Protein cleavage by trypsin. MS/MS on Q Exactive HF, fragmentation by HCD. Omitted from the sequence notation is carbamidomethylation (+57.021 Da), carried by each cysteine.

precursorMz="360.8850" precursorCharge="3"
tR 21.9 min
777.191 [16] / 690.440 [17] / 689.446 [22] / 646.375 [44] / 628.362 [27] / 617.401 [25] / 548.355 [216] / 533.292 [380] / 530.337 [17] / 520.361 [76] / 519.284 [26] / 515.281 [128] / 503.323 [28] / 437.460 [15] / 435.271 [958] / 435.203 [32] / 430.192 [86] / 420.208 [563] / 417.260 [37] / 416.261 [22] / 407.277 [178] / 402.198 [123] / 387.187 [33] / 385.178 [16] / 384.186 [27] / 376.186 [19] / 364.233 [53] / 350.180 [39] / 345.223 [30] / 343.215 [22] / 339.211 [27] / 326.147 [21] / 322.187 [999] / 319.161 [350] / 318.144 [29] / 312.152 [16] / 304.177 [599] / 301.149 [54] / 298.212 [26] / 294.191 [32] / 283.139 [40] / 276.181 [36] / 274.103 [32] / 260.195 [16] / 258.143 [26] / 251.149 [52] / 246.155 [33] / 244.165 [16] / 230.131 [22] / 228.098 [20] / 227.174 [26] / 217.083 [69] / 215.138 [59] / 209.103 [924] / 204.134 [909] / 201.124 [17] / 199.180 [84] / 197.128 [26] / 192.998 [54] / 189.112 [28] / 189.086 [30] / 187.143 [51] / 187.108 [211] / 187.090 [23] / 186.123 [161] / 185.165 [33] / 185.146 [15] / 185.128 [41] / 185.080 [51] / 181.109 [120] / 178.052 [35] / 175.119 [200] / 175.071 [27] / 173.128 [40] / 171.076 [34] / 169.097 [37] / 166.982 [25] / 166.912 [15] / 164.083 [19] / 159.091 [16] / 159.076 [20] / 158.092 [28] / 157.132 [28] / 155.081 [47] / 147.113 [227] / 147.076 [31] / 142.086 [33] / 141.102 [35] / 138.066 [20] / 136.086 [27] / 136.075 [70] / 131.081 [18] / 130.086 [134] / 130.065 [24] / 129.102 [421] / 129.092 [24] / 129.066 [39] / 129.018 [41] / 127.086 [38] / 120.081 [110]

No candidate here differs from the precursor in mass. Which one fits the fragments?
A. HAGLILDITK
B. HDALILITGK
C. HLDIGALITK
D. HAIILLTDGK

D, sequence HAIILLTDGK. For the b and y ions, the match counts are 2 for A, 2 for B, 2 for C and 10 for D.

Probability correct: 0.99
Ions assigned: 129.102 y1-H2O+, 130.086 y1-NH3+, 147.113 y1+, 157.132 internal-AI-CO, 181.109 a2+, 185.128 internal-AI, 186.123 y2-H2O+, 187.108 y2-NH3+, 187.143 internal-LT-CO, 189.086 internal-TD-CO, 197.128 internal-LT-H2O, 199.180 internal-II-CO, 204.134 y2+, 209.103 b2+, 215.138 internal-LT, 217.083 internal-TD, 227.174 internal-II, 258.143 y5-H2O++, 274.103 internal-TDG, 294.191 a3+, 298.212 internal-AII, 301.149 y3-H2O+, 304.177 b3-H2O+, 319.161 y3+, 322.187 b3+, 387.187 internal-LTDG, 402.198 y4-H2O+, 407.277 a4+, 417.260 b4-H2O+, 420.208 y4+, 435.271 b4+, 515.281 y5-H2O+, 520.361 a5+, 533.292 y5+, 548.355 b5+, 628.362 y6-H2O+, 646.375 y6+